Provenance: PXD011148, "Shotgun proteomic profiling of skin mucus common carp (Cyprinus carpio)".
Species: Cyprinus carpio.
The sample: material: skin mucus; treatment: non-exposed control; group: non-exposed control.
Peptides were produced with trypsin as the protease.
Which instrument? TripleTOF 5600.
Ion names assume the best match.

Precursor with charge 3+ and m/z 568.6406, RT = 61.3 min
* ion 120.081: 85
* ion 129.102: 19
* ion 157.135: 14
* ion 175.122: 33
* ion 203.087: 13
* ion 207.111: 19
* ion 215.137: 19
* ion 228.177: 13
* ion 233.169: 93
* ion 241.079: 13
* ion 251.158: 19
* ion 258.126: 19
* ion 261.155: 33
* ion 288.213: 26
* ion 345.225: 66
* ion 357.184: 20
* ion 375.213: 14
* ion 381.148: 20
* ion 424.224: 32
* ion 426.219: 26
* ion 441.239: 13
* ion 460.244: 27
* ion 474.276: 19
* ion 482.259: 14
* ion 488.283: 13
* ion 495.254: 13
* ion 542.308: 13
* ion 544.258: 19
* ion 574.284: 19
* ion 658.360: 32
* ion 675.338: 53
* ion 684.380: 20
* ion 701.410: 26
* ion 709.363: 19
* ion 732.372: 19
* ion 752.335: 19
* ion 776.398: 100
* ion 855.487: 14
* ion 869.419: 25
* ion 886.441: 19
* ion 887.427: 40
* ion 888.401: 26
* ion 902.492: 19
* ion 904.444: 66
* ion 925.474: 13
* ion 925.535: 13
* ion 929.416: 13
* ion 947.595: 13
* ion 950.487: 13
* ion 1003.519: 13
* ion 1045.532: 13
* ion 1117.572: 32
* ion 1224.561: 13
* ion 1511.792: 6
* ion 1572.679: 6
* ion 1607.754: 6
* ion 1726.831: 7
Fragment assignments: 120.08 F immonium, 175.12 y1, 233.17 a2, 261.16 b2, 345.23 y3, 460.24 y4, 474.28 b5, 574.28 y5, 675.34 y6, 684.38 b7-NH3, 701.41 b7, 776.40 y7, 886.44 y8-H2O, 887.43 y8-NH3, 904.44 y8, 1003.52 y9, 1117.57 y10, 1511.79 b15-H2O
Leading candidate: LFVGGLNVQTTNDGLR, 99%
Formula: C74H122N22O24
Theoretical neutral mass: 1702.9002 Da
Matched intensity: 53%
Bond coverage: 11 of 15
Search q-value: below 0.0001
Order not shown by the fragments: L1-F2, V3-G5, G14-L15